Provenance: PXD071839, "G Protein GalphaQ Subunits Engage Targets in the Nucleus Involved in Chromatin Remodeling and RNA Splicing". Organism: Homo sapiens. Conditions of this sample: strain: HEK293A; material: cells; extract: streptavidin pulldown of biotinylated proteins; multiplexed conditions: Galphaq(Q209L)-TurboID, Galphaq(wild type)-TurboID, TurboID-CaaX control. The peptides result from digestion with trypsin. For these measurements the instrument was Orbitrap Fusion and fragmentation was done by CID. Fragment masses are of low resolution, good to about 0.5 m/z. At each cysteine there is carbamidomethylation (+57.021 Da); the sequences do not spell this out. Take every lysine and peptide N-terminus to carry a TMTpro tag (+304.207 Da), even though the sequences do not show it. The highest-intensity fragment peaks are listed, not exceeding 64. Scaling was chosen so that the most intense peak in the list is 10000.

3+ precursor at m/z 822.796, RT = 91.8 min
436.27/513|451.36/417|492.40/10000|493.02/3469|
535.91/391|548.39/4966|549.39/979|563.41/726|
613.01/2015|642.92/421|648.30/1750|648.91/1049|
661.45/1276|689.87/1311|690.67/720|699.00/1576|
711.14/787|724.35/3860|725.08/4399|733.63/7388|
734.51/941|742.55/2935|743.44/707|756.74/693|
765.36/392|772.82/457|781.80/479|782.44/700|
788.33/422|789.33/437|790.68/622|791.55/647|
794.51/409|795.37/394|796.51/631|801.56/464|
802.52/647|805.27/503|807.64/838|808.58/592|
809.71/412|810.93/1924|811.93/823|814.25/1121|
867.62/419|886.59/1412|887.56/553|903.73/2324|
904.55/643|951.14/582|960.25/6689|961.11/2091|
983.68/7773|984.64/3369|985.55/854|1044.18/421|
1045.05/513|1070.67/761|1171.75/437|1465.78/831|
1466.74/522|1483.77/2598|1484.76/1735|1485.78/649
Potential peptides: {"HGGVCAPAAVATSPPGAIPK": "99%"}
Modified residues: only the fixed ones
Formula: C97[13C]14H182N26[15N]4O30S
Explained intensity: 61%
Backbone bonds with an ion: 8 of 19
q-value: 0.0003
Species: Homo sapiens
Neutral mass: 2465.366 Da
Residues the ladder does not order: H1-A9, V10-A11, P15-A17
Annotation:
436.27/513 ?|451.36/417 y1|492.40/10000 b7²⁺ or y7²⁺|493.02/3469 ?|
535.91/391 y8²⁺|548.39/4966 y2|549.39/979 y2 M+1|563.41/726 b9²⁺|
613.01/2015 b10²⁺ or y10-H2O²⁺|642.92/421 ?|648.30/1750 b11²⁺|648.91/1049 ?|
661.45/1276 y3|689.87/1311 b12-H2O²⁺|690.67/720 ?|699.00/1576 b12²⁺|
711.14/787 ?|724.35/3860 ?|725.08/4399 ?|733.63/7388 b13-H2O²⁺ or y13-H2O²⁺|
734.51/941 ?|742.55/2935 b13²⁺ or y13²⁺|743.44/707 ?|756.74/693 ?|
765.36/392 ?|772.82/457 ?|781.80/479 ?|782.44/700 ?|
788.33/422 ?|789.33/437 ?|790.68/622 ?|791.55/647 ?|
794.51/409 ?|795.37/394 ?|796.51/631 ?|801.56/464 ?|
802.52/647 ?|805.27/503 ?|807.64/838 ?|808.58/592 ?|
809.71/412 ?|810.93/1924 ?|811.93/823 ?|814.25/1121 ?|
867.62/419 ?|886.59/1412 y6|887.56/553 y6 M+1|903.73/2324 b17²⁺|
904.55/643 ?|951.14/582 b18-H2O²⁺|960.25/6689 b18²⁺|961.11/2091 ?|
983.68/7773 y7|984.64/3369 ?|985.55/854 ?|1044.18/421 ?|
1045.05/513 ?|1070.67/761 y8|1171.75/437 y9|1465.78/831 b13-H2O|
1466.74/522 b13-H2O M+1|1483.77/2598 b13|1484.76/1735 b13 M+1|1485.78/649 ?